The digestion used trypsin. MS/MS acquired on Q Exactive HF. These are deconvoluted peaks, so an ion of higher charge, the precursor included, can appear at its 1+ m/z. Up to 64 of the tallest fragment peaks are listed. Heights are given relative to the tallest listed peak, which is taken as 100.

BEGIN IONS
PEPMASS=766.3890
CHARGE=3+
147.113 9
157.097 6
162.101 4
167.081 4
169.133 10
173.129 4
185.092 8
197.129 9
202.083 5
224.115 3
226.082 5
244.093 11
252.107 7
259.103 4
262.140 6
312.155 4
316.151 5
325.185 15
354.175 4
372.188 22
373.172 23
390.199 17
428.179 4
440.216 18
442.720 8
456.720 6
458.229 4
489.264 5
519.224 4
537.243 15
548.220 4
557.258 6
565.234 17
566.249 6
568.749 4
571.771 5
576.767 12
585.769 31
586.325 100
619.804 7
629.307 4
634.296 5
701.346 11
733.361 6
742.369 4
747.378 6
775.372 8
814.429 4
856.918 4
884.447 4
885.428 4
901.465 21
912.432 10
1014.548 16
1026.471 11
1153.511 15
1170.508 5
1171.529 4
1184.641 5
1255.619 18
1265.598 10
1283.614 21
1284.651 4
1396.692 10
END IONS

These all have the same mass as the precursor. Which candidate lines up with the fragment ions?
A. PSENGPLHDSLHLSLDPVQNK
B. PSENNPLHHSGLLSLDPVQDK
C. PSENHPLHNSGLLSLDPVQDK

Answer: C

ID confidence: near certain
Fragment matches: y1 +K = 147.113, y2 +D = 262.140, y3 +Q = 390.199, y4 +V = 489.264, y5 +P = 586.325, y6 +D = 701.346, y7 +L = 814.429, y8 +S = 901.465, y9 +L = 1014.548, y11 +GL = 1184.641, b2 +PS = 185.092, b4 +EN = 428.179, b5 +H = 565.234, b7 +PL = 775.372, b8 +H = 912.432, b8^2 = 456.720, b9 +N = 1026.471, b10^2 +S = 557.258, b11^2 +G = 585.769, b12 +L = 1283.614, b13 +L = 1396.692, b14^2 +S = 742.369, y3-H2O = 372.188, y3-NH3 = 373.172, y8-NH3 = 884.447, y8-NH3^2 = 442.720, b2-H2O = 167.081, b11-NH3 = 1153.511, b11-H2O^2 = 576.767, b12-H2O = 1265.598, b14-H2O^2 = 733.361, a2 = 157.097, a5 = 537.243, a7 = 747.378, a12 = 1255.619, int PV-CO = 169.133, int PV = 197.129, int NS = 202.083, int NH-CO = 224.115, int EN-H2O = 226.082, int EN = 244.093, int NH = 252.107, int NSG = 259.103, int DPV = 312.155, int SLD = 316.151, int PVQ = 325.185, int DPVQ = 440.216